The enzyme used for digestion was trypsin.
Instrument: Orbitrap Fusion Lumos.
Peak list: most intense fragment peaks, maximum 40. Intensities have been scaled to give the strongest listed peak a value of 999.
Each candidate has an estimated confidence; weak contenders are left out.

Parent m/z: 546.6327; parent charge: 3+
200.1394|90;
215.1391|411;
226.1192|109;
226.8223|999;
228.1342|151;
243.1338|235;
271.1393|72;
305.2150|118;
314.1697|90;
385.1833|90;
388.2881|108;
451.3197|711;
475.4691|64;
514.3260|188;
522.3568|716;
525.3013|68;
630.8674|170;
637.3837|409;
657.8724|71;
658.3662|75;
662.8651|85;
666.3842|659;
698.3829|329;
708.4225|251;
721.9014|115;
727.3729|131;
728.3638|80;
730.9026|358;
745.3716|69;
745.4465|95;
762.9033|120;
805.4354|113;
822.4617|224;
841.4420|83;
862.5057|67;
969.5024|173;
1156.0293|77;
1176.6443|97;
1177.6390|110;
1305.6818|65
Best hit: LEALREEQM(+15.99)AK(+304.21)
Probability: 99%
Modifications: oxidation on M9 and a TMTpro tag on K11; Calculated mass: 1636.8779 Da; Cleavages seen: 7 of 10; Residues whose order the peaks leave open: L4-E7
Ion assignments:
215.1391,a_2
243.1338,b_2
305.2150,tag ion
314.1697,b_3
451.3197,y_1
522.3568,y_2
525.3013,parent-CH4SO+++
630.8674,y_8-CH4SO++
662.8651,y_8++
666.3842,y_9-CH4SO++
698.3829,y_9++
730.9026,y_10-CH4SO++
762.9033,y_10++
841.4420,b_7
969.5024,b_8